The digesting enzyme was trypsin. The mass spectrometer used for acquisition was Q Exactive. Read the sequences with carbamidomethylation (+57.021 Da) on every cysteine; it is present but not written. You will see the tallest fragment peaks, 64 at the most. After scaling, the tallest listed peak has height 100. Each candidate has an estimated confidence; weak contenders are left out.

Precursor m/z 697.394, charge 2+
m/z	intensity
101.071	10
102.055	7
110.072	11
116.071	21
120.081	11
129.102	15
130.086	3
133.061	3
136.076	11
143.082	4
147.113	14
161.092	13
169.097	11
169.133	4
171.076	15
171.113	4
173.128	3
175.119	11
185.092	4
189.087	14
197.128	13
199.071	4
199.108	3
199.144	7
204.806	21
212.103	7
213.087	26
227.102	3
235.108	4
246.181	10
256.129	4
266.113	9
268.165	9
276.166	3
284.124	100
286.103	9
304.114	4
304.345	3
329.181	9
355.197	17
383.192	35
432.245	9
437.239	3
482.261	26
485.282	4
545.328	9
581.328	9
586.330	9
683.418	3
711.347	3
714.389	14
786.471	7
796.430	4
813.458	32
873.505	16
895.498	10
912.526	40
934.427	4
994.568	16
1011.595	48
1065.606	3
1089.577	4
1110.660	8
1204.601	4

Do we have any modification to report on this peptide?
No modifications to list.

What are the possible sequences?
DPAVVVVQTRPVN
Chance of being right: 99%

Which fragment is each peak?
133.061 is y1 | 329.181 is y3 | 485.282 is y4 | 586.330 is y5 | 714.389 is y6 | 813.458 is y7 | 912.526 is y8 | 1011.595 is y9 | 1110.660 is y10 | 213.087 is b2 | 284.124 is b3 | 383.192 is b4 | 482.261 is b5 | 581.328 is b6 | 1065.606 is b10 | 796.430 is y7-NH3 | 895.498 is y8-NH3 | 994.568 is y9-NH3 | 266.113 is b3-H2O | 185.092 is a2 | 256.129 is a3 | 355.197 is a4 | 169.097 is internal PA | 169.133 is internal PV-CO | 171.113 is internal AV | 197.128 is internal PV | 199.144 is internal VV | 268.165 is internal PAV | 101.071 is immonium Q

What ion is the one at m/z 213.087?
The peak at m/z 213.087 belongs to b2, i.e. the first 2 residues (DP), charge 1+.

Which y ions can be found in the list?
y1, y3, y4, y5, y6, y7, y8, y9 and y10.